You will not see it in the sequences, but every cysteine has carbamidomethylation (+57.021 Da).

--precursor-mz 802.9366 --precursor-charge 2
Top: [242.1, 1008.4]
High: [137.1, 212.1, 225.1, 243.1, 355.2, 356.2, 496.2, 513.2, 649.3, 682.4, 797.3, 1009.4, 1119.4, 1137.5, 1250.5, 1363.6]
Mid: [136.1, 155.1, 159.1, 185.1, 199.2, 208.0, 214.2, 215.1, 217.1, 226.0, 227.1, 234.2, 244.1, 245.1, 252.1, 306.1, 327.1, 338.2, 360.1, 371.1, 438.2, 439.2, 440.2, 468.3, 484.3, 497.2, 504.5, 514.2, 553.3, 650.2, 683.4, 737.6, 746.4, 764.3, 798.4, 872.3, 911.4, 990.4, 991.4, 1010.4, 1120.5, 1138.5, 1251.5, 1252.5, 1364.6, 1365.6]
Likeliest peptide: LQLLEPFDK(+8.01)WDGK(+8.01)
Reliability: 99%
Precursor error: +0.3 ppm | Intensity explained: 65% | Cleavages seen: 10 of 12 | Taxon: Homo sapiens | Neutral mass: 1603.859 Da
Peaks accounted for:
* 155.1 = y1
* 212.1 = y2
* 513.2 = y4
* 649.3 = y5
* 764.3 = y6
* 911.4 = y7
* 1008.4 = y8
* 1137.5 = y9
* 1250.5 = y10
* 1363.6 = y11
* 682.4 = y11^2
* 242.1 = b2
* 355.2 = b3
* 468.3 = b4
* 137.1 = y1-H2O
* 990.4 = y8-H2O
* 1119.4 = y9-H2O
* 225.1 = b2-NH3
* 338.2 = b3-NH3
* 214.2 = a2
* 327.1 = y3 or a3
* 159.1 = immonium W
* 514.2 = y4 13C
* 650.2 = y5 13C
* 1009.4 = y8 13C
* 1138.5 = y9 13C
* 1251.5 = y10 13C
* 1364.6 = y11 13C

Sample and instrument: Organism(s): Homo sapiens. Mass spectrometer: Orbitrap Fusion. Expect fragment mass errors of up to 0.5 m/z.